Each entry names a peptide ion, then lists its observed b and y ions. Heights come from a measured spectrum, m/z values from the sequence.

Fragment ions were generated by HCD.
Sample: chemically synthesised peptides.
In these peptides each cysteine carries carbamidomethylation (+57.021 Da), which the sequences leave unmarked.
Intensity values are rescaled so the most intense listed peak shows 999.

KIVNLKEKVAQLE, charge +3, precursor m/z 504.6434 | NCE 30
1. 148.060 999 y1
2. 242.186 91 b2
3. 261.145 488 y2
4. 341.255 45 b3
5. 455.298 23 b4
6. 472.774 45 y8^2
7. 526.845 68 b9^2
8. 559.309 45 y5
9. 562.364 148 b10^2
10. 568.382 136 b5
11. 586.338 57 y10^2
12. 626.393 443 b11^2
13. 635.872 204 y11^2
14. 682.935 250 b12^2
15. 687.404 34 y6
16. 692.414 204 y12^2
17. 816.446 114 y7

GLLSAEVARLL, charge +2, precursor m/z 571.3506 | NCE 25
1. 132.102 40 y1
2. 171.113 240 b2
3. 245.186 120 y2
4. 284.197 330 b3
5. 371.229 170 b4
6. 386.240 20 y7^2
7. 401.287 170 y3
8. 429.756 30 y8^2
9. 442.266 90 b5
10. 449.261 230 b9^2
11. 472.324 360 y4
12. 486.298 320 y9^2
13. 505.803 50 b10^2
14. 571.393 190 y5
15. 670.377 60 b7
16. 700.435 599 y6
17. 741.414 30 b8
18. 771.472 500 y7
19. 858.504 999 y8
20. 897.515 170 b9
21. 971.588 180 y9
22. 1010.599 60 b10

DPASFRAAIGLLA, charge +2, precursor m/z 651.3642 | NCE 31
1. 203.139 569 y2
2. 213.087 60 b2
3. 284.124 70 b3
4. 371.156 30 b4
5. 373.185 10 b7^2
6. 408.704 70 b8^2
7. 465.246 60 b9^2
8. 486.329 20 y5
9. 493.756 490 b10^2
10. 550.298 200 b11^2
11. 606.840 20 b12^2
12. 674.326 30 b6
13. 745.363 30 b7
14. 784.504 30 y8
15. 816.400 130 b8
16. 929.484 210 b9
17. 931.572 50 y9
18. 986.505 799 b10
19. 1018.604 90 y10
20. 1089.641 40 y11
21. 1099.589 999 b11

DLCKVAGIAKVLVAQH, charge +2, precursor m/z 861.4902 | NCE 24
1. 156.077 999 y1
2. 284.135 130 y2
3. 355.172 280 y3
4. 389.149 170 b3
5. 454.241 160 y4
6. 517.244 140 b4
7. 567.325 160 y5
8. 616.312 440 b5
9. 666.393 90 y6
10. 667.419 180 y13^2
11. 687.349 280 b6
12. 747.435 200 y14^2
13. 783.955 500 b15^2
14. 794.488 70 y7
15. 803.977 200 y15^2
16. 857.455 240 b8
17. 865.525 230 y8
18. 928.492 110 b9
19. 1035.631 260 y10
20. 1056.587 80 b10
21. 1106.668 450 y11
22. 1155.655 130 b11
23. 1205.736 170 y12
24. 1268.740 70 b12
25. 1367.808 180 b13

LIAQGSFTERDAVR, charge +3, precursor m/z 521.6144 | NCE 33
1. 175.119 50 y1
2. 227.175 80 b2
3. 298.213 10 b3
4. 345.224 60 y3
5. 540.775 20 y9^2
6. 569.286 160 y10^2
7. 633.315 140 y11^2
8. 668.834 999 y12^2
9. 725.376 100 y13^2

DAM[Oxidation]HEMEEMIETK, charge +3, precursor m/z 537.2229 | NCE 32
1. 147.113 455 y1
2. 187.071 162 b2
3. 245.647 73 y4^2
4. 248.160 999 y2
5. 300.608 132 b5^2
6. 311.167 59 y5^2
7. 334.107 29 b3
8. 366.128 59 b6^2
9. 377.203 514 y3
10. 430.649 73 b7^2
11. 440.210 59 y7^2
12. 471.166 162 b4
13. 490.287 749 y4
14. 495.171 88 b8^2
15. 600.208 646 b5
16. 621.328 720 y5
17. 638.781 73 y10^2
18. 712.299 132 y11^2
19. 731.249 426 b6
20. 750.370 470 y6
21. 860.291 323 b7
22. 879.413 191 y7
23. 989.334 353 b8
24. 1010.453 44 y8
25. 1120.374 73 b9
26. 1139.496 44 y9
27. 1276.555 29 y10

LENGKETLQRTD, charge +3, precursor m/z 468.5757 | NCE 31
1. 134.045 20 y1
2. 235.092 50 y2
3. 243.134 350 b2
4. 316.672 20 y5^2
5. 357.177 20 b3
6. 391.194 250 y3
7. 414.198 10 b4
8. 495.764 210 y8^2
9. 519.252 709 y4
10. 524.275 380 y9^2
11. 542.293 10 b5
12. 581.297 999 y10^2
13. 632.336 390 y5
14. 645.818 639 y11^2
15. 671.336 20 b6
16. 733.384 699 y6
17. 772.384 60 b7
18. 862.427 809 y7
19. 990.521 40 y8
20. 1047.543 60 y9

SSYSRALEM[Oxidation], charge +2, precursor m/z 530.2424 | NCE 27
1. 166.053 839 y1
2. 175.071 400 b2
3. 295.096 280 y2
4. 338.135 40 b3
5. 408.180 60 y3
6. 425.167 20 b4
7. 443.210 320 y7^2
8. 447.719 20 b8^2
9. 479.217 40 y4
10. 486.726 40 y8^2
11. 581.268 130 b5
12. 635.318 160 y5
13. 652.305 160 b6
14. 722.350 799 y6
15. 765.389 749 b7
16. 885.413 999 y7
17. 894.432 969 b8
18. 972.445 80 y8

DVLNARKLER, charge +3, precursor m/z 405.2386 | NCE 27
1. 175.119 20 y1
2. 215.103 60 b2
3. 386.743 30 y6^2
4. 443.764 190 y7^2
5. 500.307 999 y8^2
6. 549.841 20 y9^2

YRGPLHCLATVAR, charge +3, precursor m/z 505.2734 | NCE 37
1. 175.119 648 y1
2. 246.156 77 y2
3. 320.172 66 b2
4. 345.224 66 y3
5. 362.698 494 b6^2
6. 377.193 33 b3
7. 442.713 384 b7^2
8. 446.272 395 y4
9. 464.245 121 y8^2
10. 474.246 44 b4
11. 499.255 99 b8^2
12. 517.309 966 y5
13. 534.774 66 b9^2
14. 585.298 44 b10^2
15. 587.330 999 b5
16. 630.393 746 y6
17. 724.389 472 b6
18. 790.424 834 y7
19. 927.483 66 y8

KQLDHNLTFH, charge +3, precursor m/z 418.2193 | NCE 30
1. 156.077 999 y1
2. 257.161 10 b2
3. 303.145 210 y2
4. 311.669 100 b5^2
5. 368.690 90 b6^2
6. 370.245 10 b3
7. 384.693 70 y6^2
8. 404.193 160 y3
9. 442.206 30 y7^2
10. 475.756 20 b8^2
11. 485.272 100 b4
12. 498.749 60 y8^2
13. 517.277 100 y4
14. 562.778 30 y9^2
15. 622.331 50 b5
16. 631.320 90 y5
17. 768.379 10 y6
18. 883.406 10 y7